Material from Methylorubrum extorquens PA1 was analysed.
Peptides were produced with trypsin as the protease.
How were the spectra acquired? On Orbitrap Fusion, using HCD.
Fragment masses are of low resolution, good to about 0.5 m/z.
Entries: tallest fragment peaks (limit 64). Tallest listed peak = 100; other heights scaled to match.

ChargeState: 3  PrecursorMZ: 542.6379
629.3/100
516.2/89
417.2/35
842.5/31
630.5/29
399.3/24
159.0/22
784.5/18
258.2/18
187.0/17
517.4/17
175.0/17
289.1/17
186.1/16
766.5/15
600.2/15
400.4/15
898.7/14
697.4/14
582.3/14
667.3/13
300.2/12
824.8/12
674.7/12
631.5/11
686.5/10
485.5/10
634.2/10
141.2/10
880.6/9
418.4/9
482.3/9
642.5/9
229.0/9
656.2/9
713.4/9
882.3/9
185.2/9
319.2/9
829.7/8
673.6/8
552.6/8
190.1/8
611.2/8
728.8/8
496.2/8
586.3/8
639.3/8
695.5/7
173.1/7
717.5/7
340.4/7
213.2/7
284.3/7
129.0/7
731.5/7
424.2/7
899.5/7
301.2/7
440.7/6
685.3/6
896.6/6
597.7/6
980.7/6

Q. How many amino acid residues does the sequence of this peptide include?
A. It has 15 residues.

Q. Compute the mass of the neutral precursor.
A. Mass (neutral) 1624.892 Da, computed as (m/z − 1.00728) × 3.

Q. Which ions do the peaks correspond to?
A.
mz,ion
129.0,a2
175.0,y1
258.2,b3
289.1,y2
417.2,y3
440.7,b9-H2O++
516.2,y4
517.4,y4 isotope
582.3,b6-H2O
600.2,b6
629.3,y5
630.5,y5 isotope
695.5,b7-H2O
713.4,b7
717.5,b14-H2O++
784.5,b8
842.5,y7

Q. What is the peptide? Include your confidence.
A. VGTNLDIANVLVQNR, almost certain, 99%

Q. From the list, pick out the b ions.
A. b3, b6, b7 and b8.

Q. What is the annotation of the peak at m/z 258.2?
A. m/z 258.2 is b3: the first 3 residues (VGT), charge 1+.

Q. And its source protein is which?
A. Efflux pump membrane transporter (BK022_01270, A0A1S1PAG3), residues 98 to 112; the same sequence is also encoded elsewhere (other genes: 1).